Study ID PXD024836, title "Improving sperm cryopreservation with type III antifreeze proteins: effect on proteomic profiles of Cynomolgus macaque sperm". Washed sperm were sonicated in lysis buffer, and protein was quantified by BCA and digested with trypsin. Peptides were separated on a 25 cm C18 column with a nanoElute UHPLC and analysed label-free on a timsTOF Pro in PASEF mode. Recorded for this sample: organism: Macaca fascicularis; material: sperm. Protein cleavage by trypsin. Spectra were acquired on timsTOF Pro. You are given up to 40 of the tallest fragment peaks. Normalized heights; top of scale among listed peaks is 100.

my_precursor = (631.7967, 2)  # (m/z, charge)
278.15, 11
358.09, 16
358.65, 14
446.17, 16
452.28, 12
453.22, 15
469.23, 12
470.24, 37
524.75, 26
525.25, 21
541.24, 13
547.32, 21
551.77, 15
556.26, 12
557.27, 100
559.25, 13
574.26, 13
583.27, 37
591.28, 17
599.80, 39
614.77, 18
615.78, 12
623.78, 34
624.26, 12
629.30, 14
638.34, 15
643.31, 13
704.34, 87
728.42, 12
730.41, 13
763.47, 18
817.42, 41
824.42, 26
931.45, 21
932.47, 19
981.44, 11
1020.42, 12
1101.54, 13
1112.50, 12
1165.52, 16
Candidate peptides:
1) PSM[+15.9949]NLFSHGTR [99%]
Mods: oxidation on M3
Formula: C53H83N17O17S
Theoretical neutral mass: 1261.5874 Da
Share of listed intensity explained: 51%
Neutral mass: 1261.579 Da
Specificity: one end was not made by the enzyme
Order taken from the database: S2-M3, H8-R11
Explained peaks: 470.24 (y4); 557.27 (y5); 704.34 (y6); 817.42 (y7); 931.45 (y8); 1165.52 (y10); 583.27 (y10(2+)); 446.17 (b4); 559.25 (b5); 453.22 (y4-17); 574.26 (y10-18(2+)); 541.24 (b5-18); 599.80 (parent-64(2+))